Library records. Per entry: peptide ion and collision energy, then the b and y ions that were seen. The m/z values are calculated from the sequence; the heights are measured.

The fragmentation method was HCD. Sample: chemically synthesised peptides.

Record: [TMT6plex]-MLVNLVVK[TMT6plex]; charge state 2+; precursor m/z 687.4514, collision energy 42
361.211	100	b1
376.276	67	y1
474.295	63	b2
475.344	44	y2
573.363	28	b3
574.413	21	y3
800.490	28	b5
801.540	16	y5
899.559	17	b6
900.608	9	y6
998.627	5	b7
1013.692	5	y7

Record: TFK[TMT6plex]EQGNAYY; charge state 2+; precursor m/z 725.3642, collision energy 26
182.081	6	y1
345.145	48	y2
517.777	10	b7^2
553.296	100	b8^2
606.381	33	b3
634.827	35	b9^2
735.424	35	b4
863.482	39	b5
920.504	20	b6
1034.547	39	b7
1105.584	75	b8
1201.605	10	y8
1268.647	7	b9

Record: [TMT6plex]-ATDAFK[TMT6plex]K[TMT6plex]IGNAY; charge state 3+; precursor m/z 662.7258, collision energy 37
182.081	3	y1
253.118	2	y2
301.207	22	b1
402.255	8	b2
517.282	100	b3
546.826	13	b6^2
588.319	17	b4
626.395	6	y7^2
699.929	9	y8^2
725.455	6	b7^2
735.448	77	y9^2
781.997	4	b8^2
792.961	8	y10^2
843.485	20	y11^2
867.529	2	b10^2
894.525	20	y6
1398.851	2	y8

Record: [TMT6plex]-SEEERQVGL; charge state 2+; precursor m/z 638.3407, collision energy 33
189.123	40	y2
317.202	20	b1
430.719	80	b5^2
446.245	40	b2
494.749	40	b6^2
544.283	40	b7^2
572.352	40	y5
572.793	40	b8^2
575.287	100	b3
701.394	80	y6
704.330	60	b4
830.437	20	y7

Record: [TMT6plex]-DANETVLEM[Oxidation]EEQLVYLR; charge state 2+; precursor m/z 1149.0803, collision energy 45
175.119	60	y1
288.203	10	y2
345.197	100	b1
416.234	33	b2
451.266	12	y3
530.277	42	b3
550.335	7	y4
659.320	47	b4
663.419	6	y5
760.367	50	b5
791.477	10	y6
859.436	37	b6
920.520	7	y7
972.520	15	b7
1049.563	5	y8
1101.562	7	b8

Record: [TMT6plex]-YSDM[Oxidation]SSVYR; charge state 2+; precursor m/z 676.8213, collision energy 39
175.119	100	y1
338.182	11	y2
393.234	33	b1
437.251	7	y3
480.266	12	b2
524.283	25	y4
595.292	87	b3
611.315	19	y5
742.328	4	b4
758.350	6	y6
829.360	3	b5
873.377	1	y7
916.392	6	b6
960.409	2	y8
1015.460	4	b7
1178.524	1	b8

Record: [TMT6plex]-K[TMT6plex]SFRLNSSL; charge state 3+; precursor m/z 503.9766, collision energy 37
132.102	100	y1
219.134	76	y2
294.218	41	b1^2
306.166	5	y3
337.734	35	b2^2
411.268	65	b3^2
489.318	35	b4^2
545.860	24	b5^2
587.428	8	b1
602.882	38	b6^2
646.398	19	b7^2
689.394	5	y6
689.914	16	b8^2
836.462	14	y7
923.495	32	y8

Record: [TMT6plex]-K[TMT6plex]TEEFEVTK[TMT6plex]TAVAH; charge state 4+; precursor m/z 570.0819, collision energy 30
156.077	53	y1
227.114	20	y2
326.182	2	y3
409.263	2	b3^2
473.784	4	b4^2
547.318	4	b5^2
594.020	12	b9^3
611.840	12	b6^2
627.703	12	b10^3
651.382	45	b11^3
661.374	4	b7^2
684.405	71	b12^3
708.084	100	b13^3

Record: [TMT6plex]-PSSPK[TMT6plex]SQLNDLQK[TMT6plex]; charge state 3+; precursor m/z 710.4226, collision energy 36
376.276	48	y1
414.255	19	b2
478.302	10	b5^2
501.287	24	b3
504.334	29	y2
521.818	10	b6^2
585.848	38	b7^2
617.418	71	y3
642.390	19	b8^2
699.411	19	b9^2
732.445	19	y4
756.925	100	b10^2
813.467	14	b11^2
814.990	38	y10^2
846.488	29	y5
858.506	14	y11^2
877.496	19	b12^2
902.022	10	y12^2
959.572	14	y6
1087.631	5	y7
1174.663	14	y8
1512.842	5	b10

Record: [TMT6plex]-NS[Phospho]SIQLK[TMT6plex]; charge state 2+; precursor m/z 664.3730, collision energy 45
344.213	51	b1
376.276	100	y1
489.360	41	y2
617.418	30	y3
730.502	8	y4
817.534	7	y5
839.386	2	b5

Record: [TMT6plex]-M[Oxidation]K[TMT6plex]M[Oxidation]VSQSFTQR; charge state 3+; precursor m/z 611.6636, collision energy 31
175.119	100	y1
367.735	12	b2^2
490.787	25	b4^2
551.294	12	y4
598.333	12	b6^2
638.326	25	y5
641.849	25	b7^2
715.383	25	b8^2
728.893	38	y10^2
765.907	38	b9^2
766.384	38	y6
829.936	25	b10^2
853.416	50	y7
952.485	12	y8

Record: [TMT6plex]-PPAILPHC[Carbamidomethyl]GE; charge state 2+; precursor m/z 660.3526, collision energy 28
365.113	32	y3
478.300	35	b7^2
495.313	4	b3
502.171	8	y4
558.315	52	b8^2
586.826	19	b9^2
599.224	60	y5
608.397	28	b4
712.308	5	y6
721.481	100	b5
818.534	4	b6
955.593	22	b7
993.482	3	y9